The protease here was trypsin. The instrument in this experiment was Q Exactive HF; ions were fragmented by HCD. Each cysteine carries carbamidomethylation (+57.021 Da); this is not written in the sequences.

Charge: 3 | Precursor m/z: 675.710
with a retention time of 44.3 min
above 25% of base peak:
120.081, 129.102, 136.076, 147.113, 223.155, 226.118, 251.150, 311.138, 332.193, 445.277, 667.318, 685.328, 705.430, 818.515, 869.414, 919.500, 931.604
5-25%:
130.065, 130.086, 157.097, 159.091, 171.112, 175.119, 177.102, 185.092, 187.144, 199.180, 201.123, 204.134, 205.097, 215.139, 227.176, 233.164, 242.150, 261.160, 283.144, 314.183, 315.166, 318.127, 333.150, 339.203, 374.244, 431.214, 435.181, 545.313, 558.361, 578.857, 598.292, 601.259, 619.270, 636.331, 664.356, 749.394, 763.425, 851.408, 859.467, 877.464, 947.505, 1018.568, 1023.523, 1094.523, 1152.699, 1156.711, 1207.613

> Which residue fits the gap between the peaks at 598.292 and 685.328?
A difference of 87.036 is observed; it matches serine (S), residue mass 87.032.

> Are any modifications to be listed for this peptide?
No, nothing to report.

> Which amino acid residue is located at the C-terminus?
K = lysine.

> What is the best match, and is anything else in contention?
HLPSYSPSPQLIFIIQGK (99%)

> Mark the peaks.
120.081  imm. F
129.102  y1-H2O
130.086  y1-NH3
136.076  imm. Y
147.113  y1
157.097  PS-CO internal
185.092  PS internal
199.180  LI-CO internal
204.134  y2
223.155  a2
226.118  PQ internal
227.176  LI internal
233.164  IF-CO internal
242.150  QL internal
251.150  b2
261.160  IF internal
314.183  y3-H2O
315.166  y3-NH3
332.193  y3
339.203  PQL internal
374.244  LIF internal
445.277  y4
558.361  y5
578.857  y10++
598.292  b5
619.270  PSYSPS internal
667.318  b6-H2O
685.328  b6
705.430  y6
818.515  y7
851.408  b8-H2O
869.414  b8
931.604  y8
1094.523  b10
1156.711  y10
1207.613  b11